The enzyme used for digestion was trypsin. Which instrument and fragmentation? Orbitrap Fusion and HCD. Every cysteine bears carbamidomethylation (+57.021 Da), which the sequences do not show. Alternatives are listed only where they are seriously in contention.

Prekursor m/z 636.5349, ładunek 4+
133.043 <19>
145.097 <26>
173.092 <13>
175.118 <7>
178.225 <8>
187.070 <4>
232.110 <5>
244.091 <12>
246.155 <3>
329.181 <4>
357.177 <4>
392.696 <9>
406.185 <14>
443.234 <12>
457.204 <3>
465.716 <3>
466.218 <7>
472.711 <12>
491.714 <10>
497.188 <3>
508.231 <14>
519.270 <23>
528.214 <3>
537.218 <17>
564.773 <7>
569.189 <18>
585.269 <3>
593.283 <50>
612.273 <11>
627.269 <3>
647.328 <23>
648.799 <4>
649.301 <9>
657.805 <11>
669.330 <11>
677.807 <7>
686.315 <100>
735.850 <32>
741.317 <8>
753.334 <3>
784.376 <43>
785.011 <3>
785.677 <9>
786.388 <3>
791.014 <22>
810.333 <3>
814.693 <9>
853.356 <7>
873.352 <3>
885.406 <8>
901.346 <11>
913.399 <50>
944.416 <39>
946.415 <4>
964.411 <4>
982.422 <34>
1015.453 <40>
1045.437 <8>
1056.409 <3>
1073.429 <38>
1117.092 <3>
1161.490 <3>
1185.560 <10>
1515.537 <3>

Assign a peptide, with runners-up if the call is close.
TANRPEDECVGEGLACHQLCAR (firm, 99%)

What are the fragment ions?
133.043 [imm C(cam)] | 145.097 [a2] | 173.092 [b2] | 175.118 [y1] | 187.070 [internal GE] | 244.091 [internal GEG] | 246.155 [y2] | 357.177 [internal GEGL] | 392.696 [y6(2+)] | 406.185 [y3] | 443.234 [b4] | 457.204 [b8(2+)] | 472.711 [y7(2+)] | 497.188 [internal ACHQ] | 508.231 [y8(2+)] | 519.270 [y4] | 528.214 [b9-H2O(2+)] | 537.218 [b9(2+)] | 564.773 [y9(2+)] | 593.283 [y10(2+)] | 647.328 [y5] | 648.799 [y11-H2O(2+)] | 657.805 [y11(2+)] | 669.330 [b6] | 677.807 [y12-NH3(2+)] | 686.315 [y12(2+)] | 735.850 [y13(2+)] | 791.014 [y20(3+)] | 814.693 [y21(3+)] | 885.406 [a8] | 913.399 [b8] | 944.416 [y7] | 1015.453 [y8] | 1045.437 [a9] | 1056.409 [b9-NH3] | 1073.429 [b9] | 1185.560 [y10]

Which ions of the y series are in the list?
y1, y2, y3, y4, y5, y6, y7, y8, y9, y10, y11, y12, y13, y20 and y21.

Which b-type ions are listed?
b2, b4, b6, b8 and b9.